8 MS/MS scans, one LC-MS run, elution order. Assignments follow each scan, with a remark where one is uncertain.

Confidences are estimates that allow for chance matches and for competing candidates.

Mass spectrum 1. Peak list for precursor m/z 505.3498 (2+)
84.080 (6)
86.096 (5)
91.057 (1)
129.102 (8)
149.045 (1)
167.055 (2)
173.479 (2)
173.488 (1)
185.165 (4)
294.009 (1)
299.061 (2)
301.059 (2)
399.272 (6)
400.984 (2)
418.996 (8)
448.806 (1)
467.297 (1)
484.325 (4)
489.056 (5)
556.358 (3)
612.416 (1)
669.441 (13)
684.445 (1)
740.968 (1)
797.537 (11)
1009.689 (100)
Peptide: VIKGKPVRI
Match probability: 95%
Mass error: +4.2 ppm
Fragment matches: 484.33 is y4, 612.42 is y5, 669.44 is y6, 797.54 is y7, 399.27 is y7++, 467.30 is y4-NH3, 185.17 is a2, 1009.69 is precursor, 84.08 is immonium K-NH3, 86.10 is immonium L/I

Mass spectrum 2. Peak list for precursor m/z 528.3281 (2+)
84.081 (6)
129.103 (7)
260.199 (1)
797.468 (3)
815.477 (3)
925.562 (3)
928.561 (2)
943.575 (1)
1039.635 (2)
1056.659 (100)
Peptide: KIDDKPVKI
Match probability: 60%
Close rivals: something else 40%
Fragment matches: 260.20 is y2, 84.08 is immonium K-NH3

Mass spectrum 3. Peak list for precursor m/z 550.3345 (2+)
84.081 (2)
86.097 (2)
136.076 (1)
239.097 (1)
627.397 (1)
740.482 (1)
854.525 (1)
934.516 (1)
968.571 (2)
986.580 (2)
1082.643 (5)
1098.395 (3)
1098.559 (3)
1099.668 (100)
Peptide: KVRDKLNNL
Match probability: 90%
Mass error: +3.2 ppm
Fragment matches: 627.40 is b5, 740.48 is b6, 854.53 is b7, 968.57 is b8, 84.08 is immonium K-NH3, 86.10 is immonium L/I

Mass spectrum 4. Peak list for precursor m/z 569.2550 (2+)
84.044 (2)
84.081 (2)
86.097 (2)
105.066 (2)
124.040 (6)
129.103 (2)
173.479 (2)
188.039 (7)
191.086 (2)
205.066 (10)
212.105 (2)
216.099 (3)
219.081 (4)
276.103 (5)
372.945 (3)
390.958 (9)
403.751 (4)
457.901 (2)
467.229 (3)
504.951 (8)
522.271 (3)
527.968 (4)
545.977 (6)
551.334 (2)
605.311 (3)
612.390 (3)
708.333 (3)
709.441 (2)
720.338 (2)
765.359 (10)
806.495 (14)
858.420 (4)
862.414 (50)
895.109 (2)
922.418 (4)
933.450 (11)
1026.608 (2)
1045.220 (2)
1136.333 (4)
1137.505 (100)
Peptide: GM[+15.9949]APGGEFREA
Match probability: 98%
Mass error: +3.0 ppm
Fragment matches: 522.27 is y4, 708.33 is y6, 765.36 is y7, 862.41 is y8, 933.45 is y9, 467.23 is y9++, 205.07 is b2, 276.10 is b3, 212.11 is b3-CH4SO, 1137.51 is precursor, 84.04 is immonium E-H2O

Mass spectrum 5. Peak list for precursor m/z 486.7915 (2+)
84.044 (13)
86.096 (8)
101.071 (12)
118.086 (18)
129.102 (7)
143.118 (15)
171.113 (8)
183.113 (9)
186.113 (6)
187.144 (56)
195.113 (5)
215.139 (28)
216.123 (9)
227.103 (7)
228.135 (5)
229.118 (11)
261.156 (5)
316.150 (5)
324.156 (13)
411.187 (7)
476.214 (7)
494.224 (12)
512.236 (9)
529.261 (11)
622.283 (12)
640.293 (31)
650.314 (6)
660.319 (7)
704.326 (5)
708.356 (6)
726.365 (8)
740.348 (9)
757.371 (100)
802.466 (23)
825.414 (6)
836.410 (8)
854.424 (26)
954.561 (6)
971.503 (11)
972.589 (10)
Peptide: AVTDVIIKN
Match probability: 85%
Close rivals: something else 15%
Mass error: +3.4 ppm
Fragment matches: 261.16 is y2, 802.47 is y7, 171.11 is b2, 143.12 is a2, 86.10 is immonium L/I
Another precursor seems to contribute: TLPPESTQV [z=2] - 118.09 is y1, 215.14 is b2, 660.32 is y6, 726.37 is b7, 757.37 is y7, 854.42 is b8

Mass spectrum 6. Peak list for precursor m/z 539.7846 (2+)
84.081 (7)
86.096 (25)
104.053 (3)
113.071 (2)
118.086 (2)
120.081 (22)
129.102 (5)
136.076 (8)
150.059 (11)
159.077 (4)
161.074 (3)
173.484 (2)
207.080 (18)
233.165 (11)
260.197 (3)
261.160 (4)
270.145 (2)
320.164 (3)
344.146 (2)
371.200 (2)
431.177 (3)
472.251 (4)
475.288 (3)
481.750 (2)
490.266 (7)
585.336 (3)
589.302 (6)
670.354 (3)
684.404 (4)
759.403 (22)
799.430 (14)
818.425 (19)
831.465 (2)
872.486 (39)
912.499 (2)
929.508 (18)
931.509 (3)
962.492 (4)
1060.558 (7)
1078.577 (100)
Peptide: KVDFPTAIGM
Match probability: 90%
Mass error: +1.6 ppm
Fragment matches: 150.06 is y1, 207.08 is y2, 320.16 is y3, 589.30 is y6, 490.27 is b4, 759.40 is b7, 872.49 is b8, 929.51 is b9, 472.25 is b4-H2O, 670.35 is b6-H2O, 371.20 is b7-H2O++, 270.15 is internal-PTA, 84.08 is immonium K-NH3, 86.10 is immonium L/I, 104.05 is immonium M, 120.08 is immonium F

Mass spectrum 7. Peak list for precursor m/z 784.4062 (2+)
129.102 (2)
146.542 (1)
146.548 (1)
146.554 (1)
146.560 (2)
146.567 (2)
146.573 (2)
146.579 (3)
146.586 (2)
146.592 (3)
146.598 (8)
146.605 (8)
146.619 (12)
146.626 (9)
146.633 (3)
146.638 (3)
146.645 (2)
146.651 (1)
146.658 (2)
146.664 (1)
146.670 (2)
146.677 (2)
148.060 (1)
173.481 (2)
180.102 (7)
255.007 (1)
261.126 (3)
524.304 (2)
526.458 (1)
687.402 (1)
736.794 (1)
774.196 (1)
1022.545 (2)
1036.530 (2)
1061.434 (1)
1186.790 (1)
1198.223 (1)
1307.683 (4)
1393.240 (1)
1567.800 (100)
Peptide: LM[+15.9949]ASLSDFKIQGLE
Match probability: 80%
Close rivals: something else 20%
Fragment matches: 148.06 is y1, 687.40 is y6, 1036.53 is y9, 261.13 is b2, 1567.80 is precursor

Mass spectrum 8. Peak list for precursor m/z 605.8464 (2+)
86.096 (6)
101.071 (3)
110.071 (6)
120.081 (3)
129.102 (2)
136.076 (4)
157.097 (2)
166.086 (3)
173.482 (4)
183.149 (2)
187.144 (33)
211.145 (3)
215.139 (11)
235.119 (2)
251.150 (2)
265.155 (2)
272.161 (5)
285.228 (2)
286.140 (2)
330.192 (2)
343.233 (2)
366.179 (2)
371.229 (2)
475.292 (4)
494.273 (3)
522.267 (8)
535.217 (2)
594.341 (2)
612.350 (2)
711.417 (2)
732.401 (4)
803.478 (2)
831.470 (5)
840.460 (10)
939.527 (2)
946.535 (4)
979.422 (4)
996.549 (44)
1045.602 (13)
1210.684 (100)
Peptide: TLGVEVHPLVF
Match probability: 99%
Mass error: +2.1 ppm
Fragment matches: 166.09 is y1, 265.16 is y2, 475.29 is y4, 612.35 is y5, 711.42 is y6, 840.46 is y7, 939.53 is y8, 996.55 is y9, 215.14 is b2, 272.16 is b3, 371.23 is b4, 946.54 is b9, 1045.60 is b10, 187.14 is a2, 343.23 is a4, 1210.68 is precursor, 129.10 is internal-GV-CO, 157.10 is internal-GV, 183.15 is internal-PL-CO, 211.15 is internal-PL, 235.12 is internal-HP, 286.14 is internal-GVE, 366.18 is internal-EVH, 86.10 is immonium L/I, 110.07 is immonium H, 120.08 is immonium F

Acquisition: The sample derives from Homo sapiens. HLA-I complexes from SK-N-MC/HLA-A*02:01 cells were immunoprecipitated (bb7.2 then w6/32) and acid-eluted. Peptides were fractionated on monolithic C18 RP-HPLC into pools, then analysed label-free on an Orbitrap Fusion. Sample conditions: run type: fraction series; strain: SK-N-MC expressing HLA-A*02:01; material: cells; health: Ewing sarcoma; treatment: untreated; extract: HLA class I peptides (bb7.2 immunoprecipitation); fraction: 4. Note that the peptides were measured with no protease digestion. Measured on Orbitrap Fusion.